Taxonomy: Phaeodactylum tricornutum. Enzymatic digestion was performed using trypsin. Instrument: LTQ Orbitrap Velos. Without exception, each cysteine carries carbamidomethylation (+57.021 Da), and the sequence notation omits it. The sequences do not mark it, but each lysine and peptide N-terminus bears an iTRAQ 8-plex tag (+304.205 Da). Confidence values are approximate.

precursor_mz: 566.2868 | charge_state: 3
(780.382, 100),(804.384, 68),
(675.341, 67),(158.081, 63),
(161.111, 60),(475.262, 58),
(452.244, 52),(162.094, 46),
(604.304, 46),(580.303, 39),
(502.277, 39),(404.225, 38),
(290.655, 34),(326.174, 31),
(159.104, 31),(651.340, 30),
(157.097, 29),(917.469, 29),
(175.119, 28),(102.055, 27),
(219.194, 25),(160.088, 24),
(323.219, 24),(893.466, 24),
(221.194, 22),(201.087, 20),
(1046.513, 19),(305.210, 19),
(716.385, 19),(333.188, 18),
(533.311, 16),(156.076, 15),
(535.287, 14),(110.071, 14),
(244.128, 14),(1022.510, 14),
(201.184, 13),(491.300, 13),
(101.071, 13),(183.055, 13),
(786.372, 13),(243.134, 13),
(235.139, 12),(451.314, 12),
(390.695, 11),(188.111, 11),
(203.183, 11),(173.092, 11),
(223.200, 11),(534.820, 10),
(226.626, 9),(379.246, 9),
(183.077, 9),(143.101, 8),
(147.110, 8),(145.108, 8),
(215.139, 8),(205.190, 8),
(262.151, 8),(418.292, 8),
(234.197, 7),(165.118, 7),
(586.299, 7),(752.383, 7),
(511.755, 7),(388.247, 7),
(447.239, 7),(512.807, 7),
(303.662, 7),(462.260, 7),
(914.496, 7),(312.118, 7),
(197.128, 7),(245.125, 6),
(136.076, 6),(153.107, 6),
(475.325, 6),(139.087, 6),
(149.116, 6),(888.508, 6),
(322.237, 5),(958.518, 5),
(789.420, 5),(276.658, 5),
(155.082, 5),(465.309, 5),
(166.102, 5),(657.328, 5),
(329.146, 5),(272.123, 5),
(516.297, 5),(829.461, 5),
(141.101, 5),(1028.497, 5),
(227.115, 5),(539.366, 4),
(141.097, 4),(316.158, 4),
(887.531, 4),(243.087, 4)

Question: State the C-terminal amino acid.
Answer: R = arginine.

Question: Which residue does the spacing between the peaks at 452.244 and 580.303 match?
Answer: Here the gap is 128.059, a match for glutamine (Q) with its residue mass of 128.059.

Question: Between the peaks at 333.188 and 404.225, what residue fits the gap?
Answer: The two peaks differ by 71.037; this matches alanine (A), residue mass 71.037.

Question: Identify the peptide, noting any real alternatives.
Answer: M[+15.9949]QAEIEAEAAASR (firm)

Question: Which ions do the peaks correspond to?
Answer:
* 780.38 = b4
* 804.38 = y8
* 675.34 = y7
* 475.26 = y5
* 452.24 = b1
* 604.30 = y6
* 580.30 = b2
* 404.23 = y4
* 651.34 = b3
* 917.47 = y9
* 175.12 = y1
* 102.06 = imm(E)
* 893.47 = b5
* 201.09 = internal AE
* 1046.51 = y10
* 305.21 = tag ion
* 716.39 = b4-CH4SO
* 333.19 = y3
* 1022.51 = b6
* 101.07 = imm(Q)
* 786.37 = y8-H2O
* 243.13 = internal EI
* 173.09 = internal AE-CO
* 183.08 = internal AE-H2O
* 215.14 = internal EI-CO
* 262.15 = y2
* 586.30 = y6-H2O
* 245.13 = y2-NH3
* 958.52 = b6-CH4SO
* 657.33 = y7-H2O
* 329.15 = internal QAE
* 272.12 = internal AEA
* 1028.50 = y10-H2O
* 316.16 = y3-NH3

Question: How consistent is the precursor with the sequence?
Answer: m/z (calc) = 566.2874; error = -1.1 ppm.

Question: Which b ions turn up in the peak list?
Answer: b1, b2, b3, b4, b5 and b6.

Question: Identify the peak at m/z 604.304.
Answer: At m/z 604.304: y6, corresponding to the last 6 residues (EAAASR), charge 1+.